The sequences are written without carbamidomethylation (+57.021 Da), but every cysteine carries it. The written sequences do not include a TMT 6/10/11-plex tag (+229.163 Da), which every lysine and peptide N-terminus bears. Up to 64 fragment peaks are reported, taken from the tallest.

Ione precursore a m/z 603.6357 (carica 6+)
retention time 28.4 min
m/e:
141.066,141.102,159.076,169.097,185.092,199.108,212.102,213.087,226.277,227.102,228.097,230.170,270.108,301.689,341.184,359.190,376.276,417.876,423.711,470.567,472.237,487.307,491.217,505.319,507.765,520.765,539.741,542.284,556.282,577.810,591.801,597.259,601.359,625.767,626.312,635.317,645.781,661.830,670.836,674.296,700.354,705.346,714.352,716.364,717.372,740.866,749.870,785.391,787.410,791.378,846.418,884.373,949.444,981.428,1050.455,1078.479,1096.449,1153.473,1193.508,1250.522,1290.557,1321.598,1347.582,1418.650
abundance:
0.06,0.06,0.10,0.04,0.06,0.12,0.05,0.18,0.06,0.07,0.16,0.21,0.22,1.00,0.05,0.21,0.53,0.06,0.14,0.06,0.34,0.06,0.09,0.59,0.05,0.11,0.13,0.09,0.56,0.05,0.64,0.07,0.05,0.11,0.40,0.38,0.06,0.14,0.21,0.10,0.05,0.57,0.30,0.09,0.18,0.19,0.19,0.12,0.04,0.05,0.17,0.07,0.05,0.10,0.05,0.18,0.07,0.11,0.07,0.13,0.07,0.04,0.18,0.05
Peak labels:
376.276: y1 +K
505.319: y2 +E
301.689: y3^2+ +P
717.372: b4
359.190: b4^2+
846.418: b5 +E
423.711: b5^2+
472.237: b6^2+ +P
520.765: b7^2+ +P
556.282: b8^2+ +A
591.801: b9^2+ +A
635.317: b10^2+ +S
670.836: b11^2+ +A
714.352: b12^2+ +S
749.870: b13^2+ +A
785.391: b14^2+ +A
487.307: y2-H2O
626.312: b10-H2O^2+
661.830: b11-H2O^2+
705.346: b12-H2O^2+
740.866: b13-H2O^2+
141.066: internal AS-H2O
141.102: internal PA-CO
159.076: internal AS
169.097: internal PA
185.092: internal PD-CO
199.108: internal EP-CO
213.087: internal PD
227.102: internal EP
270.108: internal PDG
230.170: cleaved tag
First choice: RSEDEPPAASASAAPPPQRDEEEPDGVPEK
Assignment confidence: highly likely, 90%
Next best: -
Chemical formula: C147[13C]8H244N40[15N]2O57
Monoisotopic mass: 3615.7695 Da
Share of listed intensity explained: 76%
Backbone bonds with an ion: 14 of 29
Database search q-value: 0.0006
Source protein: PRKC apoptosis WT1 regulator protein (PAWR, Q96IZ0)
Species: Homo sapiens
Measured neutral mass: 3615.771 Da
Stretches of unproven order: R1-D4, P15-V27

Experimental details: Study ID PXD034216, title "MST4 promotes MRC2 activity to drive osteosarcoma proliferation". The sample analysed here came from Homo sapiens. Sample conditions: strain: SaOS-2; material: osteosarcoma cells; tmt mix: MST4 overexpression and empty vector control, three replicates each. Protein cleavage by trypsin. Mass spectrometer Orbitrap Fusion, fragmentation HCD.